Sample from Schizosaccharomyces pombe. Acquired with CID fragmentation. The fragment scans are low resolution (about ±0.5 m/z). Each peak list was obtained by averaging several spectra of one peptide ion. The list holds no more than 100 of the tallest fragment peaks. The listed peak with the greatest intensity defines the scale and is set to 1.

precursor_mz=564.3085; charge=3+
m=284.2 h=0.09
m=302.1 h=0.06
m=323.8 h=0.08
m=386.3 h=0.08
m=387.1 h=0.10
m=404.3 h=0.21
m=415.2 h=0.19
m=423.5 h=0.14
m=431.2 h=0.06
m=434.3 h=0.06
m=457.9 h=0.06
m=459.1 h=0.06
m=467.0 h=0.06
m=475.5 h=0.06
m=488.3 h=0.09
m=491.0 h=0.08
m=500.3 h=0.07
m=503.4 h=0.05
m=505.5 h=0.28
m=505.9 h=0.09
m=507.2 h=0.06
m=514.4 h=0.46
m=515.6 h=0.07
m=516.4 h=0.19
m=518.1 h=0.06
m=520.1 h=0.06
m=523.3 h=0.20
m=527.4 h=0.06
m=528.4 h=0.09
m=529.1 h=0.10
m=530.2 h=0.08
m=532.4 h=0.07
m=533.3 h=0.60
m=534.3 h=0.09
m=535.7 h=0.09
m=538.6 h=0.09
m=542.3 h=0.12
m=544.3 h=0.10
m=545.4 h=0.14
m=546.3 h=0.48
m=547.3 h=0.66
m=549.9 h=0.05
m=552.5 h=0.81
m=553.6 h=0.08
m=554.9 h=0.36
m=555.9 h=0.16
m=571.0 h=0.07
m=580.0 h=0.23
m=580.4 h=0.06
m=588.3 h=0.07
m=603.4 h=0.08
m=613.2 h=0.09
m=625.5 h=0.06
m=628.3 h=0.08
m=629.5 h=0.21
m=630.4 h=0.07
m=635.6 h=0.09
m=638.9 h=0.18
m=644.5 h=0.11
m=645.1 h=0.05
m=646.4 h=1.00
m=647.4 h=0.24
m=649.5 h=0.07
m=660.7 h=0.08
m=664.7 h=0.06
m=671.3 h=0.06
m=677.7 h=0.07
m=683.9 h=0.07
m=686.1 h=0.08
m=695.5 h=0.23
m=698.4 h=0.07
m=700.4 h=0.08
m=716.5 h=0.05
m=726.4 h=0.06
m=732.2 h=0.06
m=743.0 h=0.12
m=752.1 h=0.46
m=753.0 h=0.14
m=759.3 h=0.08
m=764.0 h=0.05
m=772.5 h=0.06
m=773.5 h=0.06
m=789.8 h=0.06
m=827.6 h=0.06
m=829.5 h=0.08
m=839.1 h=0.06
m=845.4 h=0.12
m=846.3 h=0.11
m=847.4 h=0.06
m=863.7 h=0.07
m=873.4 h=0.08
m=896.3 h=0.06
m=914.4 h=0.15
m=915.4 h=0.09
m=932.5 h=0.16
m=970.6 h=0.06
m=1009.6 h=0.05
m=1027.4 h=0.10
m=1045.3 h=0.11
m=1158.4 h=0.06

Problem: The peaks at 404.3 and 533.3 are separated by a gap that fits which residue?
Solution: Gap 129.0: glutamate (E), residue mass 129.0.

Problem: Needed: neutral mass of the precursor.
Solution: 1689.904 Da, obtained as 3 × (m/z − 1.00728).

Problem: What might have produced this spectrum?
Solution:
#1 STLITSLESLIEEQK [99%]

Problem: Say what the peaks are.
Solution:
284.2  b3-H2O
323.8  y5++
404.3  y3
415.2  b4
423.5  b8++
488.3  y8++
514.4  b10-H2O++
516.4  b5
523.3  b10++
533.3  y4
534.3  y4 13C
603.4  b6
635.6  b12-H2O++
638.9  y11++
644.5  b12++
646.4  y5
647.4  y5 13C
695.5  y12++
716.5  b7
752.1  y13++
829.5  y7-NH3
932.5  b9

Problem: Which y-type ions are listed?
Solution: y3, y4, y5, y8, y11, y12 and y13.

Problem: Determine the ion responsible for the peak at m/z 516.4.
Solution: Ion: b5. m/z: 516.4. Corresponds to the first 5 residues (STLIT), charge 1+.

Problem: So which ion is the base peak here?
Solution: Identity of m/z 646.4: y5 - the last 5 residues (IEEQK), charge 1+.